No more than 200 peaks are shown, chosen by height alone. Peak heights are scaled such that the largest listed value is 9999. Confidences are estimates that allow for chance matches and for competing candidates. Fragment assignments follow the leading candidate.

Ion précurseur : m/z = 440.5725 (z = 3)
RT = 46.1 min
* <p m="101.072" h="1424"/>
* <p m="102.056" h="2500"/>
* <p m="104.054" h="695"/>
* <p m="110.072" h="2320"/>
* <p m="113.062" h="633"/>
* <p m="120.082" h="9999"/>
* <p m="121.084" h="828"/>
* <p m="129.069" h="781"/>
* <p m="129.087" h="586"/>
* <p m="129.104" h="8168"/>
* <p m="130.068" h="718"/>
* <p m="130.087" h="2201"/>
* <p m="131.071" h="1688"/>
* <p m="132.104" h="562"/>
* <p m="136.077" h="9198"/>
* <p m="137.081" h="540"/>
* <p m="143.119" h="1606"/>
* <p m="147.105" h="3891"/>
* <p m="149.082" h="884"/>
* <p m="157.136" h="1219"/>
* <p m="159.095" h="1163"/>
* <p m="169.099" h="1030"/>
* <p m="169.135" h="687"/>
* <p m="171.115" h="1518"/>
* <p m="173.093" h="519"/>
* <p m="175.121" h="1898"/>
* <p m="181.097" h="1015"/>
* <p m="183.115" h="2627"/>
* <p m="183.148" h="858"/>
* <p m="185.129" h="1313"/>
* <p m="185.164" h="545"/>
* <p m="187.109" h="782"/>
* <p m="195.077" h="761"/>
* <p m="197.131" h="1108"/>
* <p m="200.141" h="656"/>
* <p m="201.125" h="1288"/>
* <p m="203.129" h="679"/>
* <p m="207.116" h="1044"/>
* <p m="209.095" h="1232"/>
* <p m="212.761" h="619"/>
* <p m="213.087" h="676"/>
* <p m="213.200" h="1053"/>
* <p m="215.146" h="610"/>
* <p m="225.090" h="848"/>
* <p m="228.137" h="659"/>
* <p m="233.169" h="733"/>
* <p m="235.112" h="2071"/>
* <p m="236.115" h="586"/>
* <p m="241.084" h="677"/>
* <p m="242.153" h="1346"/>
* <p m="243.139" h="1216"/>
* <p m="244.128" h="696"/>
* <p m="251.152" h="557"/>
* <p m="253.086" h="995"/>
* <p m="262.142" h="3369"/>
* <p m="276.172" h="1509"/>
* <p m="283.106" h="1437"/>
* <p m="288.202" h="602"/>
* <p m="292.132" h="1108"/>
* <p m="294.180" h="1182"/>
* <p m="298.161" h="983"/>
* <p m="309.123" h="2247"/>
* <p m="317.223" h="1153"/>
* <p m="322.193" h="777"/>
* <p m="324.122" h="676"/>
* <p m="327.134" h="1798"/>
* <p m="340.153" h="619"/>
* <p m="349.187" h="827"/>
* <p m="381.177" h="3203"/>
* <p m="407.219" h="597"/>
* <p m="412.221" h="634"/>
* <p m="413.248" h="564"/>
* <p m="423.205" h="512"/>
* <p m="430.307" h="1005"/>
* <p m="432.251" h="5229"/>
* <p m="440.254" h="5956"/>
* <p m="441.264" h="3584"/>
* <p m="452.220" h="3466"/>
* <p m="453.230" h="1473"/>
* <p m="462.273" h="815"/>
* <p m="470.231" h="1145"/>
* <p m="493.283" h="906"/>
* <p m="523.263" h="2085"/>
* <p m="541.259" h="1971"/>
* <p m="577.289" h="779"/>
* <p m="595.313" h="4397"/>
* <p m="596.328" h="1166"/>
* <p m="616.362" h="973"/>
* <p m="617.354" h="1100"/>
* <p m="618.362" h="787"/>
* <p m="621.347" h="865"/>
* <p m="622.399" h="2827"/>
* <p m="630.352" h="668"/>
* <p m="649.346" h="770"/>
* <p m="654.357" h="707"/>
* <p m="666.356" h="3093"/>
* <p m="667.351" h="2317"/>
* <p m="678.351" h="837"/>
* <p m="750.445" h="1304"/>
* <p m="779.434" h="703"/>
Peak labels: 262.142 y2 +DK | 432.251 y4 +GL | 595.313 y5 +Y | 298.161 y5++ | 666.356 y6 +A | 779.434 y7 +L | 470.231 b5 | 541.259 b6 +A | 654.357 b7 +L | 129.104 y1-H2O | 130.087 y1-NH3 | 244.128 y2-H2O | 577.289 y5-H2O | 209.095 b2-H2O | 381.177 b4-H2O | 452.220 b5-H2O | 523.263 b6-H2O | 102.056 a1 | 292.132 internal-AYG | 412.221 internal-PTAAA | 136.077 immonium Y | 137.081 immonium Y 13C
Candidate: EPTAAALAYGLDK
Certainty: tentative
Next best: EPTAAAIAYGLDK - tentative
Mass alone cannot separate the I and L versions.

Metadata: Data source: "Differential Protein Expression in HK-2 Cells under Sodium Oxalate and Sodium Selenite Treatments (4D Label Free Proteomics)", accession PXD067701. The sample was sourced from Homo sapiens. Digestion was done with trypsin. Acquisition details: instrument Q Exactive, fragmentation HCD.